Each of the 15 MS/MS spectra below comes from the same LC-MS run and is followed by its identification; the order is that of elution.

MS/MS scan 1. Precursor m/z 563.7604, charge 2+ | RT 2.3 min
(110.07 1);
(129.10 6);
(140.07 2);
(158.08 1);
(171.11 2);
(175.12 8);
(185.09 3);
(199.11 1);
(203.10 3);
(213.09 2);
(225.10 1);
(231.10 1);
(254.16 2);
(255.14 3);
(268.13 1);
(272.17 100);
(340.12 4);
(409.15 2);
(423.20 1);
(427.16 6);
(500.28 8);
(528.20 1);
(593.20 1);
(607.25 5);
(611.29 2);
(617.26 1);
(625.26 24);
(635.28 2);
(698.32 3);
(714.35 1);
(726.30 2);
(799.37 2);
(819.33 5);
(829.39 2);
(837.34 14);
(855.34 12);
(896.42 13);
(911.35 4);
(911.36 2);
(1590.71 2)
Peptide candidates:
1. ETPTSHSDPR: 99%
Neutral mass: 1125.506 Da
Assignments: 110.07 -> H immonium; 171.11 -> int(TP-CO); 175.12 -> y1; 199.11 -> int(TP); 203.10 -> a2; 213.09 -> b2-H2O; 225.10 -> int(SH); 231.10 -> b2; 254.16 -> y2-H2O; 255.14 -> y2-NH3; 272.17 -> y2; 340.12 -> int(HSD); 423.20 -> int(PTSH); 427.16 -> int(SHSD); 611.29 -> y5; 625.26 -> int(PTSHSD); 635.28 -> b6-H2O; 698.32 -> y6; 799.37 -> y7; 837.34 -> b8-H2O; 855.34 -> b8; 896.42 -> y8

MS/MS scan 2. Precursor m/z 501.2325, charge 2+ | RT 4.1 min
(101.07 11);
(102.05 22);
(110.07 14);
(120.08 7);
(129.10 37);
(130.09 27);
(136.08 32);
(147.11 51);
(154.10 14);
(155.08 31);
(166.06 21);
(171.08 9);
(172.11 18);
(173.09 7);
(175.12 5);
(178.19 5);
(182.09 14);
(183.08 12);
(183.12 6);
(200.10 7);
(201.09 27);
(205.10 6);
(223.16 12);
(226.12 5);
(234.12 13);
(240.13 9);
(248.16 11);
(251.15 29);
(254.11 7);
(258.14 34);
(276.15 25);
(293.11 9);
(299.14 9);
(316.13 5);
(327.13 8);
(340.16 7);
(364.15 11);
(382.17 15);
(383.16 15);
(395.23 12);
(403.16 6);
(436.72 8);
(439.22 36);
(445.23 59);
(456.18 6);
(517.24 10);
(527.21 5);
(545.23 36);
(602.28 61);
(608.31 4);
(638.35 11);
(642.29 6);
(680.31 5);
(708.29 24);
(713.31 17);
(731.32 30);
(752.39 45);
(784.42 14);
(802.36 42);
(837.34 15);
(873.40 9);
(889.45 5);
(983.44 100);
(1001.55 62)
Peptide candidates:
1. QAAEYYEK: 99%
Neutral mass: 1000.450 Da
Assignments: 101.07 -> a1; 102.05 -> E immonium; 129.10 -> y1-H2O; 130.09 -> y1-NH3; 136.08 -> Y immonium; 147.11 -> y1; 172.11 -> a2; 173.09 -> int(AE-CO); 182.09 -> b2-H2O; 183.08 -> b2-NH3; 200.10 -> b2; 201.09 -> int(AE); 254.11 -> b3-NH3; 258.14 -> y2-H2O; 276.15 -> y2; 293.11 -> int(EY); 299.14 -> int(YY-CO); 327.13 -> int(YY); 364.15 -> int(AEY); 382.17 -> b4-H2O; 383.16 -> b4-NH3; 439.22 -> y3; 456.18 -> int(EYY); 527.21 -> int(AEYY); 545.23 -> b5-H2O; 602.28 -> y4; 708.29 -> b6-H2O; 713.31 -> y5-H2O; 731.32 -> y5; 802.36 -> y6; 837.34 -> b7-H2O; 873.40 -> y7

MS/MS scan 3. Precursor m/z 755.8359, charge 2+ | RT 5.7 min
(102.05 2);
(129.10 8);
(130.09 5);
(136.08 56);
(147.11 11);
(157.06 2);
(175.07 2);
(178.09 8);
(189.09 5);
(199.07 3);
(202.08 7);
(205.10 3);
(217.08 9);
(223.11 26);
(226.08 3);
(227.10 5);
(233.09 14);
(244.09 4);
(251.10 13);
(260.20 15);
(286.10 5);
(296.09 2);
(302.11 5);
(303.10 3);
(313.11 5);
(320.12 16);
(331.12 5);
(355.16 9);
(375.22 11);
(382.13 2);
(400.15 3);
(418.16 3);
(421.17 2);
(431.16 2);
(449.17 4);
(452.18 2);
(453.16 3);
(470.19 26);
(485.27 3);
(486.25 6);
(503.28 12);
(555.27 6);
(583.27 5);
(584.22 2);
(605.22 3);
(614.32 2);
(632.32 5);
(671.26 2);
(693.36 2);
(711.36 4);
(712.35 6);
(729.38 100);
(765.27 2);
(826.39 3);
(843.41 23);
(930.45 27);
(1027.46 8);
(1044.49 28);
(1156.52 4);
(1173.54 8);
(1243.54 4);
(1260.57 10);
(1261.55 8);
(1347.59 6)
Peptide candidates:
1. YSSENSNPEQDLK: 99%
Neutral mass: 1509.657 Da
Assignments: 102.05 -> E immonium; 129.10 -> y1-H2O; 130.09 -> y1-NH3; 136.08 -> Y immonium; 147.11 -> y1; 157.06 -> int(SS-H2O); 175.07 -> int(SS); 189.09 -> int(SE-CO); 199.07 -> int(SE-H2O); 202.08 -> int(NS); 217.08 -> int(SE); 223.11 -> a2; 226.08 -> int(EN-H2O); 227.10 -> int(PE); 233.09 -> b2-H2O; 244.09 -> int(EN); 251.10 -> b2; 260.20 -> y2; 313.11 -> int(SEN-H2O); 320.12 -> b3-H2O; 331.12 -> int(SEN); 355.16 -> int(PEQ); 375.22 -> y3; 418.16 -> int(SSEN); 449.17 -> b4-H2O; 470.19 -> int(PEQD); 485.27 -> y4-H2O; 486.25 -> y4-NH3; 503.28 -> y4; 583.27 -> int(PEQDL); 614.32 -> y5-H2O; 632.32 -> y5; 711.36 -> y6-H2O; 712.35 -> y6-NH3; 729.38 -> y6; 765.27 -> b7-NH3; 826.39 -> y7-NH3; 843.41 -> y7; 930.45 -> y8; 1027.46 -> y9-NH3; 1044.49 -> y9; 1173.54 -> y10; 1243.54 -> y11-NH3; 1260.57 -> y11; 1347.59 -> y12

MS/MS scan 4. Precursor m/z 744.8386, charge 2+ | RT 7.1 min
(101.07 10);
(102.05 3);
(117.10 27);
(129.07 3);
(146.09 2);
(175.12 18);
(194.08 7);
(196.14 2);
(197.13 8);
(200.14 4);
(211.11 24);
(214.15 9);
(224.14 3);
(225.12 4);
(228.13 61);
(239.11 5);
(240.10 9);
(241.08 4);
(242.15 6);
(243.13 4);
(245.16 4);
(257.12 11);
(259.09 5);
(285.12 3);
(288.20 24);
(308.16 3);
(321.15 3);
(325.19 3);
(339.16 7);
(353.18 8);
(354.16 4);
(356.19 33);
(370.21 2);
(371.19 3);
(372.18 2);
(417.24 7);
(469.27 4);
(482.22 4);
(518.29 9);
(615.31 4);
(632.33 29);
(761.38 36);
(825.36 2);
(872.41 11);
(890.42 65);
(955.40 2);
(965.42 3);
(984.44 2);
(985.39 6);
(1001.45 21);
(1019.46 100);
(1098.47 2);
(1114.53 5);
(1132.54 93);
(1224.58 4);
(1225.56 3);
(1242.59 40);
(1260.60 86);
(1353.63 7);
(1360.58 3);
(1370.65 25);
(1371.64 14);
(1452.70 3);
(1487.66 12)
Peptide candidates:
1. KDFLC(cam)QYC(cam)AQR: 90%
Neutral mass: 1487.663 Da
Assignments: 101.07 -> Q immonium; 175.12 -> y1; 825.36 -> y6; 985.39 -> y7; 1098.47 -> y8; 1360.58 -> y10
Apparently also in the isolation window: VQQLEEENTELR (2+), giving 228.13 -> b2; 288.20 -> y2; 356.19 -> b3; 417.24 -> y3; 469.27 -> b4; 518.29 -> y4; 632.33 -> y5; 761.38 -> y6; 890.42 -> y7; 1019.46 -> y8; 1132.54 -> y9; 1260.60 -> y10

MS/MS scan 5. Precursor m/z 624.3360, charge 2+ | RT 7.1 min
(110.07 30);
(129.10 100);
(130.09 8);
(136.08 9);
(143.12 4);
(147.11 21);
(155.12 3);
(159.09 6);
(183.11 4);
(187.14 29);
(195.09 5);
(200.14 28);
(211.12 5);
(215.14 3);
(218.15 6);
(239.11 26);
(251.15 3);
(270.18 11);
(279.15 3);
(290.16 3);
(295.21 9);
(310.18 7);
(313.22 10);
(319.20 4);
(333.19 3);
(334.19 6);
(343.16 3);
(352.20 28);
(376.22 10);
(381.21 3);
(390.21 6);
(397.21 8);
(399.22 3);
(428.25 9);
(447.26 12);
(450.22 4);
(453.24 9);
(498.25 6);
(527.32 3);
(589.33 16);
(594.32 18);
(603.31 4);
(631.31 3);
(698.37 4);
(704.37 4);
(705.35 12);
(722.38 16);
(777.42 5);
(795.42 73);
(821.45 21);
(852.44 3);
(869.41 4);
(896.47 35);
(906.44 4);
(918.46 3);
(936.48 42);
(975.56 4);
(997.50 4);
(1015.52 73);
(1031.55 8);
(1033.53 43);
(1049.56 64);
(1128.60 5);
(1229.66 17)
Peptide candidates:
1. TIHTPSLTSYK: 99%
Neutral mass: 1246.657 Da
Assignments: 110.07 -> H immonium; 129.10 -> y1-H2O; 130.09 -> y1-NH3; 136.08 -> Y immonium; 147.11 -> y1; 187.14 -> a2; 211.12 -> int(HT-CO); 215.14 -> b2; 239.11 -> int(HT); 251.15 -> int(IH); 310.18 -> y2; 334.19 -> b3-H2O; 352.20 -> b3; 397.21 -> y3; 399.22 -> int(TPSL); 453.24 -> b4; 498.25 -> y4; 698.37 -> y6; 777.42 -> y7-H2O; 795.42 -> y7; 896.47 -> y8; 1015.52 -> y9-H2O; 1033.53 -> y9; 1128.60 -> y10-H2O

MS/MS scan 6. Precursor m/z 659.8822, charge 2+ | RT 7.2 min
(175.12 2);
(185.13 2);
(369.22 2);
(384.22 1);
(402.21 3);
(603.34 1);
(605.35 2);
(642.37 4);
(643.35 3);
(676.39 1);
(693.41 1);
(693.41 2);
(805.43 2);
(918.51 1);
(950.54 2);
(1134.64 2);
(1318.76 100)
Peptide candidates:
1. LAAQLEAPRPPR: 90%
Neutral mass: 1317.750 Da
Assignments: 175.12 -> y1; 185.13 -> b2; 369.22 -> y3; 384.22 -> b4; 603.34 -> y11++; 605.35 -> y5-NH3; 676.39 -> y6-NH3; 693.41 -> y6; 805.43 -> y7-NH3; 918.51 -> y8-NH3; 950.54 -> b9; 1134.64 -> y10; 1318.76 -> prec

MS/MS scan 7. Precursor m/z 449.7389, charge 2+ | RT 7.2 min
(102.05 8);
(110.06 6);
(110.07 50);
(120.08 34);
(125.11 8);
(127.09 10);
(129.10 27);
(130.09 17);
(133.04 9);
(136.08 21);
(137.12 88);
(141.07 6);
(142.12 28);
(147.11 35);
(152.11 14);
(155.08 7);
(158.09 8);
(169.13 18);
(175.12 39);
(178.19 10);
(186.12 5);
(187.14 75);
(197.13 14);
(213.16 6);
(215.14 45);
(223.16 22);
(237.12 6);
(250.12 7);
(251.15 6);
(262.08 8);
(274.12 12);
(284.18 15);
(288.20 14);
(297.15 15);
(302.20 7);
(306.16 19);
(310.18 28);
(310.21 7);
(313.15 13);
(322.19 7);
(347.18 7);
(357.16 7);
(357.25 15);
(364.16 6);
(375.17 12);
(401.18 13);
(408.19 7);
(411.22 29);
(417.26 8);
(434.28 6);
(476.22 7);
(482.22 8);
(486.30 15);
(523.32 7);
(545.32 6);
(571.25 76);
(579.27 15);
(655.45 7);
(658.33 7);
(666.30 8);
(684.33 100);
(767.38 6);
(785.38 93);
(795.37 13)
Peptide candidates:
1. LTIC(cam)TYK: 99%
Neutral mass: 897.463 Da
Assignments: 129.10 -> y1-H2O; 130.09 -> y1-NH3; 133.04 -> C(cam) immonium; 136.08 -> Y immonium; 147.11 -> y1; 187.14 -> a2; 197.13 -> b2-H2O; 215.14 -> b2; 262.08 -> int(C(cam)T); 274.12 -> int(IC(cam)); 310.18 -> y2; 310.21 -> b3-H2O; 357.16 -> int(TIC(cam)-H2O); 375.17 -> int(TIC(cam)); 411.22 -> y3; 476.22 -> int(TIC(cam)T); 571.25 -> y4; 684.33 -> y5; 785.38 -> y6

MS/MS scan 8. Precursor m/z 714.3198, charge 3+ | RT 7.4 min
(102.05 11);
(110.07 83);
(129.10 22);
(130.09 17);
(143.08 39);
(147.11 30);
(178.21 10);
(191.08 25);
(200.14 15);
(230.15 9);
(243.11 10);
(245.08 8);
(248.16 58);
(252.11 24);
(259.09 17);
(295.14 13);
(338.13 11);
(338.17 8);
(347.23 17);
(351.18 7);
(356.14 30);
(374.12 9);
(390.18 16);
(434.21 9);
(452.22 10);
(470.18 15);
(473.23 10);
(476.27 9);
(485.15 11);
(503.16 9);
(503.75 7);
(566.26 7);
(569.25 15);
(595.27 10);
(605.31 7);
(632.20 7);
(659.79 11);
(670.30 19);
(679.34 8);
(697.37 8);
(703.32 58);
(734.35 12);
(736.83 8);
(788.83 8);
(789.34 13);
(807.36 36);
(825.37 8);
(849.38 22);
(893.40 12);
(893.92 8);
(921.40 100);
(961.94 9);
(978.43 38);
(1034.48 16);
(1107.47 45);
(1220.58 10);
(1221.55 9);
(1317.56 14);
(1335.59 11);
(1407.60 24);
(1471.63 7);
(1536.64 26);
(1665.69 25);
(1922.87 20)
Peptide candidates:
1. SMHNVTHNLEEDEEEVTK: 99%
Neutral mass: 2139.938 Da
Assignments: 102.05 -> E immonium; 110.07 -> H immonium; 129.10 -> y1-H2O; 130.09 -> y1-NH3; 147.11 -> y1; 191.08 -> a2; 230.15 -> y2-H2O; 245.08 -> int(ED); 248.16 -> y2; 252.11 -> int(HN); 259.09 -> int(EE); 338.13 -> b3-H2O; 347.23 -> y3; 351.18 -> int(HNV); 356.14 -> b3; 374.12 -> int(EED); 452.22 -> int(HNVT); 470.18 -> b4; 476.27 -> y4; 503.16 -> int(EEDE); 569.25 -> b5; 605.31 -> y5; 670.30 -> b6; 734.35 -> y6; 789.34 -> b7-H2O; 807.36 -> b7; 849.38 -> y7; 893.40 -> y15++; 921.40 -> b8; 961.94 -> y16++; 978.43 -> y8; 1034.48 -> b9; 1107.47 -> y9; 1317.56 -> y11-NH3; 1407.60 -> b12; 1471.63 -> y12; 1536.64 -> b13; 1665.69 -> b14; 1922.87 -> y16

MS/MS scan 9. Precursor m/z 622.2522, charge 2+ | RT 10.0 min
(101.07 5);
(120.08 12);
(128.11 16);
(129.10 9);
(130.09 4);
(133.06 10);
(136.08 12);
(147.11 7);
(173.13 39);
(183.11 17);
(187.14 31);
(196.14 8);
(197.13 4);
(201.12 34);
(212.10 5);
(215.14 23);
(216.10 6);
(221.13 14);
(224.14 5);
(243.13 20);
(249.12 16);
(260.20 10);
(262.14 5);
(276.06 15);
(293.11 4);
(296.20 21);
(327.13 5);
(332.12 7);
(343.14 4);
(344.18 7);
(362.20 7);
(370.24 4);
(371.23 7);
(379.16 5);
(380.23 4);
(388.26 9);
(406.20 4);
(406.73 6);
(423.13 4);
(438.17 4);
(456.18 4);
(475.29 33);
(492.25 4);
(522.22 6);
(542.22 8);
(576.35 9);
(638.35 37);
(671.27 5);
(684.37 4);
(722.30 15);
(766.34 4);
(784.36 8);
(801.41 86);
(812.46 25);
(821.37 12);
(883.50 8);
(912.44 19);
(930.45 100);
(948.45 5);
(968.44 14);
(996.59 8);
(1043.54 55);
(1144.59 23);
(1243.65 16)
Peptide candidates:
1. DC(cam)FVAEMEDK: 90%
Neutral mass: 1242.490 Da
Assignments: 120.08 -> F immonium; 129.10 -> y1-H2O; 130.09 -> y1-NH3; 147.11 -> y1; 262.14 -> y2; 276.06 -> b2; 423.13 -> b3; 522.22 -> y4; 722.30 -> y6; 821.37 -> y7; 968.44 -> y8

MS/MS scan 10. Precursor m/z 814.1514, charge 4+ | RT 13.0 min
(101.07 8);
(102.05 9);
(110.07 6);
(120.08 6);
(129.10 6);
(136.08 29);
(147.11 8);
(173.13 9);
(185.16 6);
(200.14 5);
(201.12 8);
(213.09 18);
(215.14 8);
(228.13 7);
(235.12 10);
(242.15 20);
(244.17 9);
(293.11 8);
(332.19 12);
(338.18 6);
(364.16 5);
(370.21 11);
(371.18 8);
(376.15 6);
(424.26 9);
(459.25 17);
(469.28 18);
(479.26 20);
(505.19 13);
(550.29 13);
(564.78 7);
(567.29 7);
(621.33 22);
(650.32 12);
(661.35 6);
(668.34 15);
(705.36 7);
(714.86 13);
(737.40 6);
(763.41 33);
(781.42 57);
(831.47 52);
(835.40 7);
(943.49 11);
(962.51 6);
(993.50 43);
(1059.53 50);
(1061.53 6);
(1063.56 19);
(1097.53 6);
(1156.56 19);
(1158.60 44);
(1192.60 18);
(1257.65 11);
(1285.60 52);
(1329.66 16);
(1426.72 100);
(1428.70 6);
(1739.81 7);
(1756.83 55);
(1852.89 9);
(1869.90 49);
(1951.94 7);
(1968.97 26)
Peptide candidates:
1. TGLGTHTIPDYEVLSNEPHETMPIAAFGQK: 99%
Neutral mass: 3252.576 Da
Assignments: 101.07 -> Q immonium; 102.05 -> E immonium; 110.07 -> H immonium; 120.08 -> F immonium; 129.10 -> y1-H2O; 136.08 -> Y immonium; 147.11 -> y1; 173.13 -> int(LS-CO); 201.12 -> int(LS); 213.09 -> int(PD); 215.14 -> int(TI); 228.13 -> int(GLG); 235.12 -> int(PH); 244.17 -> a3; 293.11 -> int(YE); 332.19 -> y3; 364.16 -> int(EPH); 376.15 -> int(PDY); 479.26 -> y4; 505.19 -> int(PDYE); 550.29 -> y5; 567.29 -> b6; 621.33 -> y6; 650.32 -> b7-H2O; 668.34 -> b7; 763.41 -> b8-H2O; 781.42 -> b8; 831.47 -> y8; 835.40 -> y15++; 962.51 -> y9; 993.50 -> b10; 1063.56 -> y10; 1156.56 -> b11; 1192.60 -> y11; 1285.60 -> b12; 1329.66 -> y12; 1426.72 -> y13; 1739.81 -> y16-NH3; 1756.83 -> y16; 1852.89 -> y17-NH3; 1869.90 -> y17; 1951.94 -> y18-NH3; 1968.97 -> y18

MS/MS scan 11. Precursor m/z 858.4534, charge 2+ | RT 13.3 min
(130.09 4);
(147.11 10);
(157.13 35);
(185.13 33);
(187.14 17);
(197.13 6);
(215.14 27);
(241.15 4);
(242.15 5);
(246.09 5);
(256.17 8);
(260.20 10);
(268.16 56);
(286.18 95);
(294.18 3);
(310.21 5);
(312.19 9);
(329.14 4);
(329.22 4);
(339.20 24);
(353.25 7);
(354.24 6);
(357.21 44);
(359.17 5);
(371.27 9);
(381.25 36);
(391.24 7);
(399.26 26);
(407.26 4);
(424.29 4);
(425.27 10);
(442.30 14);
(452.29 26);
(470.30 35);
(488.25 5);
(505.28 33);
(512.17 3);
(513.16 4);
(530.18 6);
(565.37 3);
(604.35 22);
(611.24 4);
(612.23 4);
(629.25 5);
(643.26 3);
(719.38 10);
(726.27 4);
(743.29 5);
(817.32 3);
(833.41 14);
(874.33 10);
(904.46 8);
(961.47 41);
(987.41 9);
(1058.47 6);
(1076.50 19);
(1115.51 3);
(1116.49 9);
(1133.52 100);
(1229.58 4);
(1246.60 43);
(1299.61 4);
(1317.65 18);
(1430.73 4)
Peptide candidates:
1. AITLAIGDGANDVNMIK: 99%
Neutral mass: 1714.892 Da
Assignments: 130.09 -> y1-NH3; 147.11 -> y1; 157.13 -> a2; 185.13 -> b2; 187.14 -> int(IT-CO); 197.13 -> int(IT-H2O); 215.14 -> int(IT); 242.15 -> int(AIG); 246.09 -> int(NM); 260.20 -> y2; 268.16 -> b3-H2O; 286.18 -> b3; 329.14 -> int(NDV); 359.17 -> int(NMI); 371.27 -> a4; 381.25 -> b4-H2O; 391.24 -> y3; 399.26 -> b4; 442.30 -> a5; 452.29 -> b5-H2O; 470.30 -> b5; 488.25 -> y4-NH3; 505.28 -> y4; 565.37 -> b6-H2O; 604.35 -> y5; 719.38 -> y6; 833.41 -> y7; 904.46 -> y8; 961.47 -> y9; 1076.50 -> y10; 1115.51 -> y11-H2O; 1116.49 -> y11-NH3; 1133.52 -> y11; 1229.58 -> y12-NH3; 1246.60 -> y12; 1317.65 -> y13; 1430.73 -> y14

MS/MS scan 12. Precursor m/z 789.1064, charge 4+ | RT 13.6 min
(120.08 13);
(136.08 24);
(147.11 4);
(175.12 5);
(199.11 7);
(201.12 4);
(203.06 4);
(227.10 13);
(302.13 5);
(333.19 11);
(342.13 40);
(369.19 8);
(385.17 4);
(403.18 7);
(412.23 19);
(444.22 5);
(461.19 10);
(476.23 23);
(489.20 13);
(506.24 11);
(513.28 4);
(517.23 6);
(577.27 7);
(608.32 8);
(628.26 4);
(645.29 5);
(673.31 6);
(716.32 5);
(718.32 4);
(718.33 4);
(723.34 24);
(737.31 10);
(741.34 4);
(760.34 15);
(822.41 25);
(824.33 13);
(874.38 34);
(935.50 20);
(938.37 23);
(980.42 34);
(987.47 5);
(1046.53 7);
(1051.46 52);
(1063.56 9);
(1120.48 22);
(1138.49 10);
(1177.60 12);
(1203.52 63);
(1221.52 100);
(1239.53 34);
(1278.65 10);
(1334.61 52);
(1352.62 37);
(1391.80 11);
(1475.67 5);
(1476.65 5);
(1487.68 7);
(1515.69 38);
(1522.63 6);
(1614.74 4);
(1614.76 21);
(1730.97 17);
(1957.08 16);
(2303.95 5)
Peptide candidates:
1. RPDHPDFDASTLYVPEDFLNSC(cam)TPGM(ox)R: 95%
Neutral mass: 3152.396 Da
Assignments: 120.08 -> F immonium; 136.08 -> Y immonium; 175.12 -> y1; 199.11 -> int(TP); 227.10 -> int(PE); 342.13 -> int(PED); 369.19 -> b3; 412.23 -> y4-CH4SO; 476.23 -> y4; 489.20 -> int(PEDF); 506.24 -> b4; 513.28 -> y5-CH4SO; 517.23 -> b9-H2O++; 577.27 -> y5; 673.31 -> y6-CH4SO; 716.32 -> int(PEDFLN); 718.33 -> b6; 737.31 -> y6; 760.34 -> y7-CH4SO; 824.33 -> y7; 874.38 -> y8-CH4SO; 938.37 -> y8; 980.42 -> b8; 1051.46 -> b9; 1120.48 -> b10-H2O; 1138.49 -> b10; 1221.52 -> b11-H2O; 1239.53 -> b11; 1334.61 -> b12-H2O; 1352.62 -> b12; 1487.68 -> a13; 1515.69 -> b13; 1522.63 -> y13-NH3; 1614.76 -> b14

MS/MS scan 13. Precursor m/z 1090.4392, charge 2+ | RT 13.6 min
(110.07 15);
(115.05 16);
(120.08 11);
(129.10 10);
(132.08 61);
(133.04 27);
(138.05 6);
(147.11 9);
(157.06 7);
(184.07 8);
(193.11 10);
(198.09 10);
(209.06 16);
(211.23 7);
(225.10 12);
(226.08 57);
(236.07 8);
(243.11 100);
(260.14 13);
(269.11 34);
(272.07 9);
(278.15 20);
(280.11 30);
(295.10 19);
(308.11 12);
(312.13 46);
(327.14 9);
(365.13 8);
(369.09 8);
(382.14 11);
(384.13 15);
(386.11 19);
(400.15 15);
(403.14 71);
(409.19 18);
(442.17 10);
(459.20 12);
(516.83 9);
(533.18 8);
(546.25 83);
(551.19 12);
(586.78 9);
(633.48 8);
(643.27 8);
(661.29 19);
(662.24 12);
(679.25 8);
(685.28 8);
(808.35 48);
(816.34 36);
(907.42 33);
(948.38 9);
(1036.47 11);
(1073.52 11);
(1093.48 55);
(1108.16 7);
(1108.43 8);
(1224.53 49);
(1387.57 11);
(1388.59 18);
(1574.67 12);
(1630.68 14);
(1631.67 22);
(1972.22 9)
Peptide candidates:
1. NQC(cam)FGGEYMGEVFDHMMK: 99%
Neutral mass: 2178.864 Da
Assignments: 110.07 -> H immonium; 115.05 -> int(GG); 120.08 -> F immonium; 129.10 -> y1-H2O; 133.04 -> C(cam) immonium; 147.11 -> y1; 225.10 -> b2-H2O; 226.08 -> b2-NH3; 243.11 -> b2; 269.11 -> int(HM); 278.15 -> y2; 280.11 -> int(C(cam)F-CO); 308.11 -> int(C(cam)F); 365.13 -> int(C(cam)FG); 384.13 -> int(DHM); 386.11 -> b3-NH3; 403.14 -> b3; 409.19 -> y3; 533.18 -> b4-NH3; 546.25 -> y4; 643.27 -> y5-H2O; 661.29 -> y5; 685.28 -> y11-H2O++; 808.35 -> y6; 907.42 -> y7; 1036.47 -> y8; 1093.48 -> y9; 1224.53 -> y10; 1387.57 -> y11; 1630.68 -> y14

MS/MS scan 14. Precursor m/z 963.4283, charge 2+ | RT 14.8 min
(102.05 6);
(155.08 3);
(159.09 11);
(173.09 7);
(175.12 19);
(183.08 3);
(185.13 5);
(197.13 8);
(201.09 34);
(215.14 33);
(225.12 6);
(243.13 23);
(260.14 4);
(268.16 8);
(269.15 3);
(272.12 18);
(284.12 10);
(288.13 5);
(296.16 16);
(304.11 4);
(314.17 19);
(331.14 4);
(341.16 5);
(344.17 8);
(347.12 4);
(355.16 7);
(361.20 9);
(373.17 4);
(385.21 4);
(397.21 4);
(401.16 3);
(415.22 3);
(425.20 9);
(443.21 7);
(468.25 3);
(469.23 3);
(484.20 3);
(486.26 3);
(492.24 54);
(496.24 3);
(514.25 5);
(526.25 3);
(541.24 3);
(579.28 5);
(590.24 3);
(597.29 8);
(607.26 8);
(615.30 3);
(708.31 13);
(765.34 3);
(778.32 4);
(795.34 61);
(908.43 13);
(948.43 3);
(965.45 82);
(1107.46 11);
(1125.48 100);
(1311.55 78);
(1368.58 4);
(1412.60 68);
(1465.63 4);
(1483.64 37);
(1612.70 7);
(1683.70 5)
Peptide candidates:
1. ELAEATWC(cam)GISTDMWR: 99%
Neutral mass: 1924.842 Da
Assignments: 102.05 -> a1; 155.08 -> int(AT-H2O); 159.09 -> W immonium; 173.09 -> int(AT); 175.12 -> y1; 183.08 -> int(AE-H2O); 185.13 -> int(LA); 201.09 -> int(AE); 215.14 -> a2; 225.12 -> b2-H2O; 243.13 -> b2; 260.14 -> int(TW-CO); 272.12 -> int(AEA); 288.13 -> int(TW); 296.16 -> b3-H2O; 304.11 -> int(STD); 314.17 -> b3; 331.14 -> int(C(cam)GI); 344.17 -> y2-NH3; 347.12 -> int(WC(cam)); 361.20 -> y2; 373.17 -> int(AEAT); 385.21 -> int(LAEA); 415.22 -> a4; 425.20 -> b4-H2O; 443.21 -> b4; 486.26 -> a5; 492.24 -> y3; 496.24 -> b5-H2O; 514.25 -> b5; 597.29 -> b6-H2O; 607.26 -> y4; 615.30 -> b6; 708.31 -> y5; 778.32 -> y6-NH3; 795.34 -> y6; 908.43 -> y7; 948.43 -> y8-NH3; 965.45 -> y8; 1107.46 -> y9-H2O; 1125.48 -> y9; 1311.55 -> y10; 1412.60 -> y11; 1465.63 -> y12-H2O; 1483.64 -> y12

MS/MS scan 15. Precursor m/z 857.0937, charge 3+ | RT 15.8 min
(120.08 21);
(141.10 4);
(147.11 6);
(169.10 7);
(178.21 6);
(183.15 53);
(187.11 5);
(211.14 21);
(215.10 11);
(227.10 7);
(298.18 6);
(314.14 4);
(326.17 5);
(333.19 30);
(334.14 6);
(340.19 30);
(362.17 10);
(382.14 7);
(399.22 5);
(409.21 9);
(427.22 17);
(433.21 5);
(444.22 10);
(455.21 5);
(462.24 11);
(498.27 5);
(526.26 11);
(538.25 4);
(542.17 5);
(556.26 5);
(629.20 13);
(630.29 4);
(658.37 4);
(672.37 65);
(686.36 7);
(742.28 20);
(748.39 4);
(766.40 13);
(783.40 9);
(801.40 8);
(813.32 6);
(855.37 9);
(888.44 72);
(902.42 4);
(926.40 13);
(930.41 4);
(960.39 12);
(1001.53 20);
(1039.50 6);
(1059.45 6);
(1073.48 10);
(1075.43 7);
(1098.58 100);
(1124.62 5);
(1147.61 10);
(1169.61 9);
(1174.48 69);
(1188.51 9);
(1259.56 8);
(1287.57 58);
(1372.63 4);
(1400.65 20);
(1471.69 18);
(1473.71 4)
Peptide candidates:
1. VDFALSC(cam)HEDLLAPISEPIEWK: 99%
Neutral mass: 2568.259 Da
Assignments: 120.08 -> F immonium; 141.10 -> int(AP-CO); 147.11 -> y1; 169.10 -> int(AP); 183.15 -> int(PI-CO); 187.11 -> a2; 211.14 -> int(PI); 215.10 -> b2; 227.10 -> int(EP); 298.18 -> int(PIS); 314.14 -> int(SEP); 333.19 -> y2; 334.14 -> int(DFA); 340.19 -> int(EPI); 362.17 -> b3; 382.14 -> int(HED); 427.22 -> int(PISE); 433.21 -> b4; 444.22 -> y3-H2O; 462.24 -> y3; 526.26 -> int(PIEW); 542.17 -> int(C(cam)HED); 672.37 -> y5; 783.40 -> y6-H2O; 888.44 -> y7; 902.42 -> a8; 930.41 -> b8; 1001.53 -> y8; 1059.45 -> b9; 1098.58 -> y9; 1169.61 -> y10; 1174.48 -> b10; 1259.56 -> a11; 1287.57 -> b11; 1400.65 -> b12; 1471.69 -> b13

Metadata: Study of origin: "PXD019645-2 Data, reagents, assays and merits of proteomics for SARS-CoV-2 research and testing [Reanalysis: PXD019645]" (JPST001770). Proteolysis: trypsin. The measurements were made on Orbitrap Fusion Lumos.